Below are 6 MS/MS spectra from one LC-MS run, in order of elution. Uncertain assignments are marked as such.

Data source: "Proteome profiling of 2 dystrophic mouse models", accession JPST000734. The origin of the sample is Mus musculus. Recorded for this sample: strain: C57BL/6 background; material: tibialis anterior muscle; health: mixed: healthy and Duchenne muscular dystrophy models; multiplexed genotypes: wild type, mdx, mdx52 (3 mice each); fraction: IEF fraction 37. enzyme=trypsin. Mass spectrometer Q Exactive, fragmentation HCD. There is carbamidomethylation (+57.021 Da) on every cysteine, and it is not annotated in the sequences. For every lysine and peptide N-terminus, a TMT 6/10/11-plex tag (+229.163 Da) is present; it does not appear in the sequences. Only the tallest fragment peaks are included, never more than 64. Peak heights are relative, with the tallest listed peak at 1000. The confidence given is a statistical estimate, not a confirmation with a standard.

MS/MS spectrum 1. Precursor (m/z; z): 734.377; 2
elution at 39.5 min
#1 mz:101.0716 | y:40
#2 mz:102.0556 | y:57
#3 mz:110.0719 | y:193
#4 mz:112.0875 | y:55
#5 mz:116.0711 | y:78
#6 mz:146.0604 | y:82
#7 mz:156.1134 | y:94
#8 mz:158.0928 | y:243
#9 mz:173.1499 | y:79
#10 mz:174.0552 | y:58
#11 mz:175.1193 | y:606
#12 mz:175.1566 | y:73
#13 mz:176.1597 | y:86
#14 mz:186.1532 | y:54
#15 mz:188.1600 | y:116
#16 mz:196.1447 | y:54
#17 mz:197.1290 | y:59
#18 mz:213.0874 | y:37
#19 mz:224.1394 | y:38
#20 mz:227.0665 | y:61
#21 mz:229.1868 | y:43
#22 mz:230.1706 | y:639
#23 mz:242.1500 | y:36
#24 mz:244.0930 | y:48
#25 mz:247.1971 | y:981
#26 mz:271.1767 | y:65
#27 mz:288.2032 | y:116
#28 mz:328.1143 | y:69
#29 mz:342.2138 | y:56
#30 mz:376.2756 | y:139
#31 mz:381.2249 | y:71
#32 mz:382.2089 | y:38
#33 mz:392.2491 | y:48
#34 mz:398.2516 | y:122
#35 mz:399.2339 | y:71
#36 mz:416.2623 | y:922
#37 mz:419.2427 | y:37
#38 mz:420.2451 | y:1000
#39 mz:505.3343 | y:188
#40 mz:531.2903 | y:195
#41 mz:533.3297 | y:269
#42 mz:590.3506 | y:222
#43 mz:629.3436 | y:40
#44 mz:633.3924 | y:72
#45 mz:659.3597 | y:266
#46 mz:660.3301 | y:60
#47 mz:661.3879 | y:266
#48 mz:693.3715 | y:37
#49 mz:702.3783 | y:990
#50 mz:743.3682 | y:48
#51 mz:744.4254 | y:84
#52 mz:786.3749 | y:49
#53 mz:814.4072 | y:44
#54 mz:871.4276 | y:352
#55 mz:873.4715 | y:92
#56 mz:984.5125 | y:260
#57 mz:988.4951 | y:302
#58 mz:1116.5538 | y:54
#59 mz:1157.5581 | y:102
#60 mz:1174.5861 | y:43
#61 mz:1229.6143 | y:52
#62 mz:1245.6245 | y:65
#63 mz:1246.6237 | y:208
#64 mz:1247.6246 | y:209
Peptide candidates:
* W(kyn)IGAM(ox)EDQLR (confidence 0.90)
Annotated peaks:
420.2451 b1
702.3783 prec-CH4SO++
416.2623 y3
230.1706 cleaved tag
175.1193 y1
871.4276 y8-CH4SO
988.4951 b7-CH4SO
533.3297 b2
661.3879 b4
984.5125 y9-CH4SO
158.0928 y1-NH3
590.3506 b3
531.2903 y4
505.3343 a2
398.2516 y3-H2O
288.2032 y2
873.4715 b6-CH4SO
744.4254 b5-CH4SO
633.3924 a4
399.2339 y3-NH3
271.1767 y2-NH3
660.3301 y5
102.0556 E immonium
112.0875 R-NH3 immonium
1116.5538 b8-CH4SO
392.2491 a1
743.3682 y6-CH4SO
814.4072 y7-CH4SO
101.0716 Q immonium
242.1500 int. IGA

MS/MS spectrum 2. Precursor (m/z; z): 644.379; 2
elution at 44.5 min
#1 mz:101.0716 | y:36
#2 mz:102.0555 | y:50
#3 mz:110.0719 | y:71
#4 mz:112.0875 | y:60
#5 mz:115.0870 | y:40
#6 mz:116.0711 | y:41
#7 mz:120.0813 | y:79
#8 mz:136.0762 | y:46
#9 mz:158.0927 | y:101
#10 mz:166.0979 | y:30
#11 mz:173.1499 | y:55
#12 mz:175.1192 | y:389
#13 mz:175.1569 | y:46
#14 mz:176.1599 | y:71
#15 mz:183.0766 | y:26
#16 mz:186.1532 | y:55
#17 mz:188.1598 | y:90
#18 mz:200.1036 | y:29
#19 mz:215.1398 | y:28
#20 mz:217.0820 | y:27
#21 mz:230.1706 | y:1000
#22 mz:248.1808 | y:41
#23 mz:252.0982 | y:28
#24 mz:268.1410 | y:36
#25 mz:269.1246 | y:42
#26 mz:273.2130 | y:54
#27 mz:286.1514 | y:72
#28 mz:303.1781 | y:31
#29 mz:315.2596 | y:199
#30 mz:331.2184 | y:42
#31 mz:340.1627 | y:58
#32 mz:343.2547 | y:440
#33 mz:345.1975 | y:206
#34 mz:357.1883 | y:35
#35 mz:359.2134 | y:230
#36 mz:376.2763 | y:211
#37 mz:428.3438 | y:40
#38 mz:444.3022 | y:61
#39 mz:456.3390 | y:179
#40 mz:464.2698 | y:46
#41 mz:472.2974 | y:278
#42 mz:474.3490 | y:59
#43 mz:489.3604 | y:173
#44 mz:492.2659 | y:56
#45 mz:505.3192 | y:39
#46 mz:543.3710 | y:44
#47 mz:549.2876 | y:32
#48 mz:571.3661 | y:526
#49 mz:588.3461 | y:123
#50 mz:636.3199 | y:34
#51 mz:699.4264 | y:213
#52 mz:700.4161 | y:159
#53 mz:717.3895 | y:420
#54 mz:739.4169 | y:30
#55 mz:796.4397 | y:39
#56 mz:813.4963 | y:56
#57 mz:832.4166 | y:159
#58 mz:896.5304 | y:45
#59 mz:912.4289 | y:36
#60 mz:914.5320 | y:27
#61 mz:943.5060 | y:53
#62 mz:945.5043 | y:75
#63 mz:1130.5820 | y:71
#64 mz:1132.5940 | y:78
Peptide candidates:
* LIN(deam)ELTAQR (confidence 0.99)
Annotated peaks:
230.1706 cleaved tag
571.3661 b3
343.2547 b1
717.3895 y6
175.1192 y1
315.2596 a1
456.3390 b2
832.4166 y7
588.3461 y5
158.0927 y1-NH3
945.5043 y8
286.1514 y2-NH3
112.0875 R-NH3 immonium
813.4963 b5
102.0555 E immonium
896.5304 b6-H2O
543.3710 a3
428.3438 a2
101.0716 Q immonium
357.1883 y3-NH3
303.1781 y2
200.1036 int. AQ
215.1398 int. LT

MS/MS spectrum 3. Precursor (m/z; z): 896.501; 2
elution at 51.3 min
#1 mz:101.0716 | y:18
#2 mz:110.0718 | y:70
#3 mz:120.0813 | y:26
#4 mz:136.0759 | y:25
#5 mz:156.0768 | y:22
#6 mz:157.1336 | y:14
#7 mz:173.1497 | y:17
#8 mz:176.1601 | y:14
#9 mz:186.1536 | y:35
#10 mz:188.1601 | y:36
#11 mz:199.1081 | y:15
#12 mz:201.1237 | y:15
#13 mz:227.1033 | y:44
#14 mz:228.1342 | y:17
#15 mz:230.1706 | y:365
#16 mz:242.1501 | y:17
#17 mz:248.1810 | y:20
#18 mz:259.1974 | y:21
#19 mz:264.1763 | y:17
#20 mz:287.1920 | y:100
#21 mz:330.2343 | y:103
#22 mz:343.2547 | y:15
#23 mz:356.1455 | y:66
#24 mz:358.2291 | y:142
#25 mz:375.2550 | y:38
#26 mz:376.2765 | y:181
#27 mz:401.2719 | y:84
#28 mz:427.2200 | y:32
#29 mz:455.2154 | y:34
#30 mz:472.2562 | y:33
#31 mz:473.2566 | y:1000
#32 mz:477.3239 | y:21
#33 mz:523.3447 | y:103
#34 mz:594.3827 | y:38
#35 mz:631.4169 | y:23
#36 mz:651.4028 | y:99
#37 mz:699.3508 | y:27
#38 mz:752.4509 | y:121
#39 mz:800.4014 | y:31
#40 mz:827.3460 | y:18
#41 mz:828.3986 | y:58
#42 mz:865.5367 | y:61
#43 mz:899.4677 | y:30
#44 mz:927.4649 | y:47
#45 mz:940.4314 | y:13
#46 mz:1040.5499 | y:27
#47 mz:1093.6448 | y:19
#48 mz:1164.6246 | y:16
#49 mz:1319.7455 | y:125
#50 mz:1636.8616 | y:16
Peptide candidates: unidentified

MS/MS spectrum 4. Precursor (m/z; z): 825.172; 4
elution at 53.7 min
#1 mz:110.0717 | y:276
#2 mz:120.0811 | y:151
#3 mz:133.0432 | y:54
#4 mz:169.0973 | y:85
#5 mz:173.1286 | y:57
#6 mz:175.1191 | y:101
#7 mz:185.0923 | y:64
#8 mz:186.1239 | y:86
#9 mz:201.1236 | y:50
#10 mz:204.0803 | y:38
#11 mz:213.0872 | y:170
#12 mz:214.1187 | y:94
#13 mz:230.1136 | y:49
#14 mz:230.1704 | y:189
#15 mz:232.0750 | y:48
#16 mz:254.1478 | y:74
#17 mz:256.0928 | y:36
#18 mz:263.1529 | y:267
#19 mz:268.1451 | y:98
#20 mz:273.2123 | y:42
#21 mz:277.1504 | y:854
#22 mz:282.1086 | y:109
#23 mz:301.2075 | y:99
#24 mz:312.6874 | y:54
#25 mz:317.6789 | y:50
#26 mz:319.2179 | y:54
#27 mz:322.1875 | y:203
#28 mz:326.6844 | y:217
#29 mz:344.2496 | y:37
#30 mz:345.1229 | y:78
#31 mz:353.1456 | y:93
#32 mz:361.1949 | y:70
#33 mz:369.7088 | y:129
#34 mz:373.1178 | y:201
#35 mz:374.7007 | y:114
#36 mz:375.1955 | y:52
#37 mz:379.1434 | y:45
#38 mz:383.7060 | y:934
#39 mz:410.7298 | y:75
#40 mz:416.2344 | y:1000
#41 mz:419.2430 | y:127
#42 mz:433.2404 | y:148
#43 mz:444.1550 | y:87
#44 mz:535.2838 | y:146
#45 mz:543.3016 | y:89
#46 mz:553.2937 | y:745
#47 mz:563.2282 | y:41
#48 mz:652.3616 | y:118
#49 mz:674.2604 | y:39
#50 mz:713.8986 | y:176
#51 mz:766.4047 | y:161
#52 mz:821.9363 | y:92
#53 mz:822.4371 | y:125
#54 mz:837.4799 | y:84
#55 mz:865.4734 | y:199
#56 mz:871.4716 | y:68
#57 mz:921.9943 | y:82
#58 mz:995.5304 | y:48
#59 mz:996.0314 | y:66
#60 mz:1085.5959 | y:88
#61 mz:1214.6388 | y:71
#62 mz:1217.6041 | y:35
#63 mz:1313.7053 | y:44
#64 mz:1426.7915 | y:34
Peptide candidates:
* AN(deam)HVNVPDCAFTVTDLVEGGKYEFR (confidence 0.99)
Annotated peaks:
416.2344 b2
383.7060 b5++
277.1504 b3++
553.2937 b3
110.0717 H immonium
326.6844 b4++
322.1875 y2
373.1178 int. PDC
865.4734 b6
230.1704 cleaved tag
713.8986 y10++
213.0872 int. PD
766.4047 b5
120.0811 F immonium
433.2404 b6++
535.2838 b3-H2O
822.4371 y12++ isotope
652.3616 b4
374.7007 b5-H2O++
175.1191 y1
301.2075 b1
268.1451 b3-H2O++
214.1187 int. VN
821.9363 y12++
543.3016 y7++
1085.5959 y7
444.1550 int. PDCA
186.1239 int. VN-CO
837.4799 a6
921.9943 y14++
1214.6388 y8
871.4716 y13++
996.0314 y15++ isotope
185.0923 int. PD-CO
173.1286 int. TV-CO
133.0432 C(cam) immonium
375.1955 b5-NH3++
201.1236 int. TV
317.6789 b4-H2O++
232.0750 int. CA
995.5304 y15++
379.1434 int. CAF
1313.7053 y9
273.2123 a1
204.0803 int. CA-CO
1426.7915 y10

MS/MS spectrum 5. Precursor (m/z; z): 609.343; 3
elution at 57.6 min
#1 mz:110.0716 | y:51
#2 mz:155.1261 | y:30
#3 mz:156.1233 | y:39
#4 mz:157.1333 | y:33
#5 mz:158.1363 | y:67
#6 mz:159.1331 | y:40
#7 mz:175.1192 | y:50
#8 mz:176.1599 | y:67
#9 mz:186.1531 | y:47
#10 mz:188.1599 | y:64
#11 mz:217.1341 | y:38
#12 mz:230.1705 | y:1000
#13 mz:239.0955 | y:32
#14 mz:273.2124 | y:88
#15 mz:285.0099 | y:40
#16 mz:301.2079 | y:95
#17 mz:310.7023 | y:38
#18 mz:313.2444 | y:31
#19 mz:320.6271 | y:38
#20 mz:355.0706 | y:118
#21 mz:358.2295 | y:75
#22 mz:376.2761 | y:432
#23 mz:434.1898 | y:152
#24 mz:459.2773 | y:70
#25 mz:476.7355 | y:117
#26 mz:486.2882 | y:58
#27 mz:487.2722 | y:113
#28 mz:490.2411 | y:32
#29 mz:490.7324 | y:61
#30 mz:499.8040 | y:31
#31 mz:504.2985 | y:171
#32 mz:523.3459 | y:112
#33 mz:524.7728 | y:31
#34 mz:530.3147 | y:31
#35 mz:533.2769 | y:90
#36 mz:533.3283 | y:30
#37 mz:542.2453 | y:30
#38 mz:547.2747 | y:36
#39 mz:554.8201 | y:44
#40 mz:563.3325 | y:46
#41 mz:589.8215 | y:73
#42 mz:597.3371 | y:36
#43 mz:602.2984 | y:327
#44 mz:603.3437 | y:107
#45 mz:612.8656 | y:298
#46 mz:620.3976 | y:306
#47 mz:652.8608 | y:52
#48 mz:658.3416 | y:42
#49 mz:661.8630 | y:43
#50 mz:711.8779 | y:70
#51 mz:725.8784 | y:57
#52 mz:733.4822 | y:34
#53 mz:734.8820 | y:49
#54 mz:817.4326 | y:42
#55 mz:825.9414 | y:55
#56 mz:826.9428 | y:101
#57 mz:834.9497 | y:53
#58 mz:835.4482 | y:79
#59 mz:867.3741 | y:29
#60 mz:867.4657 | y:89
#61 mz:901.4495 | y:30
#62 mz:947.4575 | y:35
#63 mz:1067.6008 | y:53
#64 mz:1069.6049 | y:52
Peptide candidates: unidentified

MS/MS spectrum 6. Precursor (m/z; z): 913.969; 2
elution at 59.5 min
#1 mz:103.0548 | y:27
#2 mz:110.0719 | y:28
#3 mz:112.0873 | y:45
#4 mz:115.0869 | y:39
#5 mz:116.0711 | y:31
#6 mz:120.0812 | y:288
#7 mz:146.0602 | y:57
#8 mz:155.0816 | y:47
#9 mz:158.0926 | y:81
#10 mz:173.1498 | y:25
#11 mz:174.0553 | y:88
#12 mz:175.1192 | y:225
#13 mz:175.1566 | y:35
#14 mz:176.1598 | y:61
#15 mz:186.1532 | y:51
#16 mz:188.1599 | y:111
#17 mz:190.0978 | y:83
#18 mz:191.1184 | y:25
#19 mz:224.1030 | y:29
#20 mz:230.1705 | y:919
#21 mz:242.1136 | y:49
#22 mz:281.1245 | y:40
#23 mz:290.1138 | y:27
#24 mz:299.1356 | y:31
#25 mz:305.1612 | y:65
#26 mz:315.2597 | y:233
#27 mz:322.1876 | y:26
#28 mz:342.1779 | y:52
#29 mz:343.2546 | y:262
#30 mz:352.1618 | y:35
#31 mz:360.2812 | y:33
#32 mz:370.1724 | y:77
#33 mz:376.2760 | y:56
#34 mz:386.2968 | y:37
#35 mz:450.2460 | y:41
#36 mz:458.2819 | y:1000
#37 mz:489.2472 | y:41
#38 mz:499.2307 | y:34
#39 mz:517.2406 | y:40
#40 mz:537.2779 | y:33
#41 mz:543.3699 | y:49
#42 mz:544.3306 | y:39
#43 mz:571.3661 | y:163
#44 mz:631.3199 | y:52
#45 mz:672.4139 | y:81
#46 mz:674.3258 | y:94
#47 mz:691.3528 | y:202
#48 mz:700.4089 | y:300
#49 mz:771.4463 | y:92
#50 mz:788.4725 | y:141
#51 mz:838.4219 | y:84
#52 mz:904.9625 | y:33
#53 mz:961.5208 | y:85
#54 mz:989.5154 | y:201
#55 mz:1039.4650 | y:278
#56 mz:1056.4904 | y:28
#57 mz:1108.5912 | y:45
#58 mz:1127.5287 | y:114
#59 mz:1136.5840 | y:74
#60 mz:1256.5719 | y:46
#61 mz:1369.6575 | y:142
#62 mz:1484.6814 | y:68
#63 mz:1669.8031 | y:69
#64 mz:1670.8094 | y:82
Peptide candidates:
* LDLEAW(diox)FPGSGAFR (confidence 0.90)
Annotated peaks:
458.2819 b2
230.1705 cleaved tag
700.4089 b4
120.0812 F immonium
1039.4650 y9-NH3
343.2546 b1
315.2597 a1
175.1192 y1
691.3528 y7
989.5154 b6
571.3661 b3
1369.6575 y12
1127.5287 y10
674.3258 y7-NH3
771.4463 b5
961.5208 a6
838.4219 y8
672.4139 a4
158.0926 y1-NH3
370.1724 int. PGSGA
1136.5840 b7
1484.6814 y13
305.1612 y2-NH3
543.3699 a3
242.1136 int. PGS
155.0816 int. PG
1256.5719 y11
112.0873 R-NH3 immonium
1108.5912 a7
450.2460 y4
517.2406 int. PGSGAF
537.2779 y5
904.9625 prec-H2O++
299.1356 int. PGSG
224.1030 int. PGS-H2O
1056.4904 y9
290.1138 int. AW(diox)
322.1876 y2